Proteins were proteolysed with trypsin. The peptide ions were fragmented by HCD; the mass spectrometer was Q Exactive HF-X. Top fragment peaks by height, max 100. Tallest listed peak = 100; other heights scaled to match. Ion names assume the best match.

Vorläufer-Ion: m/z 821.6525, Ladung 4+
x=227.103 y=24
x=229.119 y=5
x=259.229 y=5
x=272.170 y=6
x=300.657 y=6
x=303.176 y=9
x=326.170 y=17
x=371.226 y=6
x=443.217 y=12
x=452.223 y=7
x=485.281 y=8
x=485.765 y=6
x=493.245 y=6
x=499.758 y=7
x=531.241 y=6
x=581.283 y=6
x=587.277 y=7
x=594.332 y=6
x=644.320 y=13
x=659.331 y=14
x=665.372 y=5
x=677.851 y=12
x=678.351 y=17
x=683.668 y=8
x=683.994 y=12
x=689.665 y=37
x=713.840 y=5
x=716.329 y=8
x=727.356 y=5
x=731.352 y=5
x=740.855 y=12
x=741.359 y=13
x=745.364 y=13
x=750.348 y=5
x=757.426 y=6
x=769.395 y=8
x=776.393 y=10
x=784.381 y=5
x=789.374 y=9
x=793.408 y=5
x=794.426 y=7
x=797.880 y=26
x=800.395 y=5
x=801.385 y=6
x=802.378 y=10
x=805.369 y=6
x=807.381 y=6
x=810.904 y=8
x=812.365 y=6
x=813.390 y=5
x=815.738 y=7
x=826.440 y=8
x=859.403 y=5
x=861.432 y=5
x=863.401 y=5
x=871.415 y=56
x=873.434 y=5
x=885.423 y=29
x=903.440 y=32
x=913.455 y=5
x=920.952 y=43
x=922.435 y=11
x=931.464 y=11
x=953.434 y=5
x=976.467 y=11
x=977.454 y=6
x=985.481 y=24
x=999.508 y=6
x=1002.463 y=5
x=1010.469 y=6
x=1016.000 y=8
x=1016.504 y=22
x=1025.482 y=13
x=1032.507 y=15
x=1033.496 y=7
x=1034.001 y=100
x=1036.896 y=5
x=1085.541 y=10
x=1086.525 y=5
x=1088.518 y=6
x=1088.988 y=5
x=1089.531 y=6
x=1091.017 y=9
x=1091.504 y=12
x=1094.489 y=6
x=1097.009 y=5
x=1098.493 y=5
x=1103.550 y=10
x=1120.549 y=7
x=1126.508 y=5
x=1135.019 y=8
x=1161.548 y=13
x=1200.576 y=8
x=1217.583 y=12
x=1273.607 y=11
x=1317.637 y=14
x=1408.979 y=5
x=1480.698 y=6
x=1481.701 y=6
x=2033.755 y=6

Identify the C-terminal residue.
It is arginine (R).

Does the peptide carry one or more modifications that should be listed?
No reportable modification.

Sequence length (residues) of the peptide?
Residue count: 29.

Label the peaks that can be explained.
| m/z | ion |
|---|---|
| 303.176 | y2 +QR |
| 594.332 | y4 +YK |
| 665.372 | y5 +A |
| 794.426 | y6 +E |
| 931.464 | y7 +H |
| 1032.507 | y8 +T |
| 1161.548 | y9 +E |
| 581.283 | y9(2+) |
| 1317.637 | y11 +GV |
| 659.331 | y11(2+) |
| 1480.698 | y12 +Y |
| 740.855 | y12(2+) |
| 797.880 | y13(2+) +N |
| 871.415 | y14(2+) +F |
| 920.952 | y15(2+) +V |
| 985.481 | y16(2+) +E |
| 1034.001 | y17(2+) +P |
| 689.665 | y17(3+) |
| 1091.017 | y18(2+) +N |
| 999.508 | y26(3+) |
| 531.241 | b5 |
| 644.320 | b6 +I |
| 745.364 | b7 +T |
| 903.440 | b9 +GT |
| 452.223 | b9(2+) |
| 1103.550 | b11 +LS |
| 1217.583 | b12 +N |
| 776.393 | y6-H2O |
| 913.455 | y7-H2O |
| 789.374 | y13-NH3(2+) |
| 976.467 | y16-H2O(2+) |
| 1025.482 | y17-NH3(2+) |
| 727.356 | b7-H2O |
| 784.381 | b8-H2O |
| 885.423 | b9-H2O |
| 443.217 | b9-H2O(2+) |
| 499.758 | b10-H2O(2+) |
| 1085.541 | b11-H2O |
| 1086.525 | b11-NH3 |
| 1200.576 | b12-NH3 |
| 713.840 | b14-NH3(2+) |
| 227.103 | internal-PE |
| 229.119 | internal-DI |
| 326.170 | internal-PEV |
| 587.277 | internal-PEVFN |
| 741.359 | y12(2+)+i |
| 1481.701 | y12+i |

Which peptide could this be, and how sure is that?
ATDKDITGTLSNPEVFNYGVETHEAYKQR
Posterior probability: 0.99
Not ruled out: n/a